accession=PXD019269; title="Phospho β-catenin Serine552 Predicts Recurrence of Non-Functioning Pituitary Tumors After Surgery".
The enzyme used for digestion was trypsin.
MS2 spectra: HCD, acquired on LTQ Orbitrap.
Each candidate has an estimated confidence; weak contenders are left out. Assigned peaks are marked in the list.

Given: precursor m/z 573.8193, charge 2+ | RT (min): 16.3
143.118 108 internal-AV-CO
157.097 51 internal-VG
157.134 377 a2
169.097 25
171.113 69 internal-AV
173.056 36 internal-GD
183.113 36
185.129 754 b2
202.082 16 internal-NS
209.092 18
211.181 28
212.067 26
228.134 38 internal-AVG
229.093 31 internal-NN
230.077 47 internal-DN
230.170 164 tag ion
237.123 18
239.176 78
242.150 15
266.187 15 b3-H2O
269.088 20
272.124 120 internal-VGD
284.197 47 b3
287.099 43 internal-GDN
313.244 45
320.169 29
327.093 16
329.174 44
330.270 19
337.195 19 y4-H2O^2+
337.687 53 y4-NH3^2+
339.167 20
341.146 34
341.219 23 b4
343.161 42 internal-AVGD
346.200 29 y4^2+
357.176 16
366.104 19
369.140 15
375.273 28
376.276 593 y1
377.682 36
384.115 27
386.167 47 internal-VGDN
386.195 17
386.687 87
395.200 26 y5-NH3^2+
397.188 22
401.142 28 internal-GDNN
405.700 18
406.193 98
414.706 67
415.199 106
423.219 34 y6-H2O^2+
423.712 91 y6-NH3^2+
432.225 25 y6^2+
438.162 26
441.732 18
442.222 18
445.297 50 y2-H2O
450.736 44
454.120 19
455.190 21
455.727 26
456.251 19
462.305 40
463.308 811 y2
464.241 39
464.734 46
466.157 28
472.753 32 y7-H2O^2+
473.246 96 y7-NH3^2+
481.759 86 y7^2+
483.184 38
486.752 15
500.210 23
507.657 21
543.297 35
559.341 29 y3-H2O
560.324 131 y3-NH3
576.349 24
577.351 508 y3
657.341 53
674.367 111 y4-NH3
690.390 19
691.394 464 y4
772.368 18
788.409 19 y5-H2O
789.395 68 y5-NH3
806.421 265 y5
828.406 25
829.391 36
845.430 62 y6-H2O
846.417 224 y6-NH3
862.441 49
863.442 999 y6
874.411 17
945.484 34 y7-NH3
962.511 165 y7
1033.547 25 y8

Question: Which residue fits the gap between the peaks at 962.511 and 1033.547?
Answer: The gap equals 71.036 and corresponds to alanine (A), which has a residue mass of 71.037.

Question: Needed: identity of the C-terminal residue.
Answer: It is lysine (K).

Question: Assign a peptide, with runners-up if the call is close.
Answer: LAVGDNNSK[TMT6plex], very high